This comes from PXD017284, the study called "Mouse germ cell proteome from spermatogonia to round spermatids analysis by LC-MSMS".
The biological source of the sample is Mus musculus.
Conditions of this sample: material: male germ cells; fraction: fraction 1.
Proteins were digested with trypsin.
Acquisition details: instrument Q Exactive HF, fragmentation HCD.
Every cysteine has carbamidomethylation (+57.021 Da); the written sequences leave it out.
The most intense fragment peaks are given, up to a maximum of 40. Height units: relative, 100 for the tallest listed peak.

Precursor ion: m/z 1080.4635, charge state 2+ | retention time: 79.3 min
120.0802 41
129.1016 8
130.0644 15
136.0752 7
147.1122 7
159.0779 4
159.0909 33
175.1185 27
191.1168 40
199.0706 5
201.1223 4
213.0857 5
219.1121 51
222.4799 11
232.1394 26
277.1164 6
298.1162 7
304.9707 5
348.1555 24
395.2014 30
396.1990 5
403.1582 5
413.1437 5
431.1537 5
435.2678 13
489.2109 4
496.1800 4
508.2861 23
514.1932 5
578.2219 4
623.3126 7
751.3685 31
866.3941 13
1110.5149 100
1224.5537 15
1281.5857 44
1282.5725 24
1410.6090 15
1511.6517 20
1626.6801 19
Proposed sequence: AFEWDTEGNPFDQDIYGR - 99%
Formula: C97H130N24O33
Monoisotopic mass: 2158.9232 Da
Intensity explained: 82%
Backbone bonds with an ion: 15 of 17
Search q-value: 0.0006
Protein: Serpin H1 (Serpinh1, P19324)
Species: Mus musculus
Precursor neutral mass: 2158.912 Da
Peptide ends: one end was not made by the enzyme
Peak labels: 120.08 = Imm-F | 136.08 = Imm-Y | 159.09 = Imm-W | 175.12 = y1 | 191.12 = a2 | 219.11 = b2 | 232.14 = y2 | 277.12 = FE internal | 348.16 = b3 | 395.20 = y3 | 403.16 = WDT internal | 413.14 = EWD-H2O internal | 431.15 = EWD internal | 508.29 = y4 | 578.22 = FEWD internal | 623.31 = y5 | 751.37 = y6 | 866.39 = y7 | 1110.51 = y9 | 1224.55 = y10 | 1281.59 = y11 | 1410.61 = y12 | 1511.65 = y13 | 1626.68 = y14